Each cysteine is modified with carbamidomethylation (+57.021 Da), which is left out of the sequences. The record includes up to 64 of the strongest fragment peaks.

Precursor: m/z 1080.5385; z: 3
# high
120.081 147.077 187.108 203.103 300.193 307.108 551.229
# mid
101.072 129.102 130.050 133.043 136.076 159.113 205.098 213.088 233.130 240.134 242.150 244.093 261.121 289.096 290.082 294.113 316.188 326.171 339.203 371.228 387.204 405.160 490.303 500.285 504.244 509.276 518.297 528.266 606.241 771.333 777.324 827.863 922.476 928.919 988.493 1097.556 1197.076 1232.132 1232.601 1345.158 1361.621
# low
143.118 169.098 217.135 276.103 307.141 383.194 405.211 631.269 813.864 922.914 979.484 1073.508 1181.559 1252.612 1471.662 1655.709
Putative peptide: SVIAFVDDPDGYKFELIQRPATPEPFCQ
Match probability: 90%
Formula: C148H219N35O45S; Calculated mass: 3238.5645 Da; Mass error: +9.0 ppm; Matched intensity: 56%; Bonds covered: 10 of 27; Neutral mass: 3238.594 Da
Explained peaks:
147.077  y1
307.108  y2
551.229  y4
777.324  y6
1197.076  y20^2+
187.108  b2
300.193  b3
371.228  b4
518.297  b5
1097.556  b19^2+
1232.132  b22^2+
130.050  y1-NH3
289.096  y2-H2O
290.082  y2-NH3
169.098  b2-H2O
500.285  b5-H2O
159.113  a2
490.303  a5
213.088  DP internal
242.150  IQ internal
387.204  KFE-H2O internal
405.160  PFC internal
405.211  KFE internal
101.072  imm(Q)
120.081  imm(F)
133.043  imm(C(cam))
136.076  imm(Y)

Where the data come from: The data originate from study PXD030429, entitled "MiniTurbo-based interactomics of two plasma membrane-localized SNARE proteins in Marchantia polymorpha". Species sampled: Marchantia polymorpha. The study sets up miniTurbo-based proximity biotin labelling in the liverwort Marchantia polymorpha, using the plasma membrane SNARE proteins MpSYP12A and MpSYP13B as baits. Streptavidin pulldowns are compared with a Myc co-immunoprecipitation approach to identify candidate interactors of each SNARE. Enzyme used for proteolysis: trypsin. Data were collected with HCD fragmentation on Q Exactive.